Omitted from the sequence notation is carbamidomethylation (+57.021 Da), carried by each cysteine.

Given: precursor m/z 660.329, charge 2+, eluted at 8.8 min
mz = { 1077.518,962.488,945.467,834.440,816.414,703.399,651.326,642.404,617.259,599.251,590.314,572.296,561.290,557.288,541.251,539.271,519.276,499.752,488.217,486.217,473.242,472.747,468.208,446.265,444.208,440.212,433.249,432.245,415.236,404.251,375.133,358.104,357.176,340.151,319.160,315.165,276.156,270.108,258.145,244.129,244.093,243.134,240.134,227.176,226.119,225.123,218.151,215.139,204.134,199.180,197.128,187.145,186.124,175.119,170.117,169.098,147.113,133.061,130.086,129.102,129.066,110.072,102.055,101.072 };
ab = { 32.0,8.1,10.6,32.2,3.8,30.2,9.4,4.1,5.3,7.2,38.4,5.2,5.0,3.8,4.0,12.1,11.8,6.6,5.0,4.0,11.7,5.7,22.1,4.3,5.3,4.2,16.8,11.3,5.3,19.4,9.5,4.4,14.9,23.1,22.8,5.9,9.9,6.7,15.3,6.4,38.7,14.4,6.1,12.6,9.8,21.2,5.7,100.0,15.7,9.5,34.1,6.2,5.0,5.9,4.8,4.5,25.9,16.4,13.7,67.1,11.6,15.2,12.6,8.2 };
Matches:
1. EIDQMIADKEK: 99%
PTMs: none; Theoretical neutral mass: 1318.6439 Da; Matched intensity: 70%; Bonds covered: 8 of 10; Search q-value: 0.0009; Precursor neutral mass: 1318.643 Da; Residues the ladder does not order: E1-I2, D3-Q4
Peaks accounted for:
imm. Q 101.072
a1 102.055
y1-H2O 129.102
y1-NH3 130.086
y1 147.113
a2 215.139
b2-H2O 225.123
b2 243.134
int. DQ 244.093
int. DK 244.129
y2-H2O 258.145
y2 276.156
int. ADK 315.165
b3-H2O 340.151
int. IDQ 357.176
int. DQM 375.133
y3 404.251
int. ADKE 444.208
b4-H2O 468.208
y8-H2O++ 472.747
y8-NH3++ 473.242
b4 486.217
int. IDQM 488.217
y4 519.276
y9++ 539.271
y5 590.314
b5-H2O 599.251
b5 617.259
prec-H2O++ 651.326
y6 703.399
y7 834.440
y8-NH3 945.467
y9 1077.518

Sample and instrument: Cleaved with trypsin. Instrument: Q Exactive HF.